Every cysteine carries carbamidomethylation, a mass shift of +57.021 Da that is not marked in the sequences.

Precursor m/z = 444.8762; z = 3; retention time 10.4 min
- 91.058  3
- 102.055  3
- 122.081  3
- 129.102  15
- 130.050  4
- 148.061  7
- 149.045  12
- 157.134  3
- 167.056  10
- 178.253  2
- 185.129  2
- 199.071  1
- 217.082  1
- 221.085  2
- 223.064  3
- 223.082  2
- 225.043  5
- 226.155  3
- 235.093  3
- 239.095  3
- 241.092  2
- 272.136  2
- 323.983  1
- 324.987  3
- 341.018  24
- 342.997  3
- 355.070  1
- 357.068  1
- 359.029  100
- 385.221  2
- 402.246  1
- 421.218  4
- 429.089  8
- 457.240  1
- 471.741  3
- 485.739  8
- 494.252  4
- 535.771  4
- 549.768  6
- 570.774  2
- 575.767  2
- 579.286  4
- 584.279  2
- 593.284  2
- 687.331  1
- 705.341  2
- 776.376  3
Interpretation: RDLQGRDEQSE
Assignment confidence: highly likely
Formula: C51H85N19O23 | Calculated monoisotopic mass: 1331.6066 Da | Explained intensity: 15% | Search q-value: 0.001 | From protein: Myosin-9 (MYH9, P35579) | Protein's organism: Homo sapiens | Order not shown by the fragments: R1-D2, Q4-D7
Peaks accounted for:
- 91.058  3 "unknown"
- 102.055  3 "E immonium"
- 122.081  3 "unknown"
- 129.102  15 "unknown"
- 130.050  4 "y1-H2O"
- 148.061  7 "y1"
- 149.045  12 "unknown"
- 157.134  3 "unknown"
- 167.056  10 "unknown"
- 178.253  2 "unknown"
- 185.129  2 "unknown"
- 199.071  1 "unknown"
- 217.082  1 "y2-H2O"
- 221.085  2 "unknown"
- 223.064  3 "unknown"
- 223.082  2 "unknown"
- 225.043  5 "unknown"
- 226.155  3 "unknown"
- 235.093  3 "y2"
- 239.095  3 "unknown"
- 241.092  2 "unknown"
- 272.136  2 "b2"
- 323.983  1 "unknown"
- 324.987  3 "unknown"
- 341.018  24 "unknown"
- 342.997  3 "unknown"
- 355.070  1 "unknown"
- 357.068  1 "unknown"
- 359.029  100 "unknown"
- 385.221  2 "b3"
- 402.246  1 "unknown"
- 421.218  4 "b7(2+)"
- 429.089  8 "unknown"
- 457.240  1 "unknown"
- 471.741  3 "unknown"
- 485.739  8 "b8(2+)"
- 494.252  4 "unknown"
- 535.771  4 "unknown"
- 549.768  6 "b9(2+)"
- 570.774  2 "unknown"
- 575.767  2 "unknown"
- 579.286  4 "unknown"
- 584.279  2 "b10-H2O(2+)"
- 593.284  2 "b10(2+)"
- 687.331  1 "unknown"
- 705.341  2 "unknown"
- 776.376  3 "unknown"

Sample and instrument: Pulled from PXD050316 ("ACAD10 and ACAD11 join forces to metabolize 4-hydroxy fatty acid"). Sample organism: Homo sapiens. Recorded for this sample: material: cell lysate affinity pull-down; extract: anti-HA pull-down. Proteolysis: Glu-C. Fragment spectra were generated by HCD and measured on Orbitrap Fusion Lumos.